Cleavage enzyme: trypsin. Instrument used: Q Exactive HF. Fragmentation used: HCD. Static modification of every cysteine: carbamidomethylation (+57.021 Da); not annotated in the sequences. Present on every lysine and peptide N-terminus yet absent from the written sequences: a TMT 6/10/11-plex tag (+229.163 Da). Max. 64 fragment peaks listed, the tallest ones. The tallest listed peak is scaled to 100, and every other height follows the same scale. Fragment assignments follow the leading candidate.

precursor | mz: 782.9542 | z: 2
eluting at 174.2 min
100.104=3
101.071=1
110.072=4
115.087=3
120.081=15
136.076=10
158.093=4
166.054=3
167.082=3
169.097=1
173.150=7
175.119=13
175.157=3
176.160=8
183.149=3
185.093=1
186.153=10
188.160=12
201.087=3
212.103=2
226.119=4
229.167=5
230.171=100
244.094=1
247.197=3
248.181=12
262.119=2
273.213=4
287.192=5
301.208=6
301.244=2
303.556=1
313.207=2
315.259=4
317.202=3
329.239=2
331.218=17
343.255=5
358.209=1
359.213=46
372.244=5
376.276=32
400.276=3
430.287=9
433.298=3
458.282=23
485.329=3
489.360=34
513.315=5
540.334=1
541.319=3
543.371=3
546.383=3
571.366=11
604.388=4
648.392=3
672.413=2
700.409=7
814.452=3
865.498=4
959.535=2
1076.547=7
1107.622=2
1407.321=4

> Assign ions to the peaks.
cleaved tag = 230.17; b1 = 359.21; y2 = 489.36; y1 = 376.28; b2 = 458.28; a1 = 331.22; immonium F = 120.08; b3 = 571.37; a2 = 430.29; b7 = 1076.55; b4 = 700.41; y3 = 604.39; y5 = 865.50; b5 = 814.45; a3 = 543.37; y7 = 1107.62; internal NF = 262.12; a4 = 672.41; internal EN = 244.09

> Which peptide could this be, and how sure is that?
  EVLENFDLK - secure

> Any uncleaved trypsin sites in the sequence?
None present.

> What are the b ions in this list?
b1, b2, b3, b4, b5 and b7.